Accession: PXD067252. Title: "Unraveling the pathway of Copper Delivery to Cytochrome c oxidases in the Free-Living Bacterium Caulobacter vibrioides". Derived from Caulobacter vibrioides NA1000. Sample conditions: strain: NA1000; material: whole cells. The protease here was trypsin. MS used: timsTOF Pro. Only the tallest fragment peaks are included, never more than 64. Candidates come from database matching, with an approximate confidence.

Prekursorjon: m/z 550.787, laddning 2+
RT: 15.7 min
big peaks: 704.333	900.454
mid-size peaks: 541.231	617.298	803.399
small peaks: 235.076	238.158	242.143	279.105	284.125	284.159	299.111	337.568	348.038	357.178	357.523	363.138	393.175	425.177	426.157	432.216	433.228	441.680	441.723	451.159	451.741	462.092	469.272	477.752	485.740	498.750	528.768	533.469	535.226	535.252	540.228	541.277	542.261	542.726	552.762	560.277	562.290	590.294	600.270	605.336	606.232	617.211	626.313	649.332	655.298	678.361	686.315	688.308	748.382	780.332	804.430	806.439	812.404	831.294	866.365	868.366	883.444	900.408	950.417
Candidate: TVPVSGQGEAR (confident, 99%)
Modified residues: none
Molecular formula: C45H77N15O17
Theoretical neutral mass: 1099.5622 Da
Intensity explained: 61%
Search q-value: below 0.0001
Protein match: Conserved hypothetical membrane protein (CCNA_02920, A0A0H3CB05)
Residues: 325-335
Species: Caulobacter vibrioides
Order taken from the database: T1-V2, G8-R11
Interpreted peaks: 432.216 (y4), 560.277 (y5), 617.298 (y6), 704.333 (y7), 803.399 (y8), 900.454 (y9), 542.261 (y5-H2O), 600.270 (y6-NH3), 686.315 (y7-H2O), 441.723 (y9-H2O++), 284.159 (int(PVS))